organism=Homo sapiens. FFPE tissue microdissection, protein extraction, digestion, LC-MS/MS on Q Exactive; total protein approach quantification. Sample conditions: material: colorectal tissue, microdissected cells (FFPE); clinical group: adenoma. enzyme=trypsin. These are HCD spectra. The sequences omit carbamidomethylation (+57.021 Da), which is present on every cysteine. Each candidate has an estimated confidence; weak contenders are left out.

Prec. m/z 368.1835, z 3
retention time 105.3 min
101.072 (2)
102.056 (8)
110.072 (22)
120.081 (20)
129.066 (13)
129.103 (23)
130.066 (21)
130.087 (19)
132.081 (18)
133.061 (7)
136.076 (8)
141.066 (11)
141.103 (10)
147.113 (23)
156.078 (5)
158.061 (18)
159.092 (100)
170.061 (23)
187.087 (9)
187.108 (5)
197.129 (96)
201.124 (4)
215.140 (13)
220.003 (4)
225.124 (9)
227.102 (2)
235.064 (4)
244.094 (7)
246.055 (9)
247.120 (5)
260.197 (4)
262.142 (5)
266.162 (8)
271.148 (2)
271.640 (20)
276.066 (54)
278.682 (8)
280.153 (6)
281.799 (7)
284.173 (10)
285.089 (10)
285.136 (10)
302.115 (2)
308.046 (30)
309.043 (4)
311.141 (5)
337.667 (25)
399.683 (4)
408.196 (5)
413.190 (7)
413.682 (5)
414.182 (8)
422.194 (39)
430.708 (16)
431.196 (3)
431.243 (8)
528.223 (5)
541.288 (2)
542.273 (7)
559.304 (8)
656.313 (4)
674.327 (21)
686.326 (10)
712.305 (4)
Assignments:
101.072	immonium Q
102.056	a1
110.072	immonium H
120.081	immonium F
129.103	y1-H2O
130.087	y1-NH3
147.113	y1
159.092	immonium W
215.140	a2
225.124	b2-H2O
244.094	internal DQ
266.162	y2-H2O
271.640	y4-NH3 2+
280.153	y4 2+
284.173	y2
285.136	internal FH
302.115	internal WD
337.667	y5 2+
422.194	y6-NH3 2+
430.708	y6 2+
431.243	y3
528.223	internal DQFH
541.288	y4-H2O
542.273	y4-NH3
559.304	y4
656.313	y5-H2O
674.327	y5
Proposed peptide: ELWDQFHK (0.99)
Calculated mass: 1101.5243 Da
Precursor mass error: +3.9 ppm
Intensity explained: 49%
Neutral mass: 1101.529 Da
Order not fixed by the main ion series: E1-L2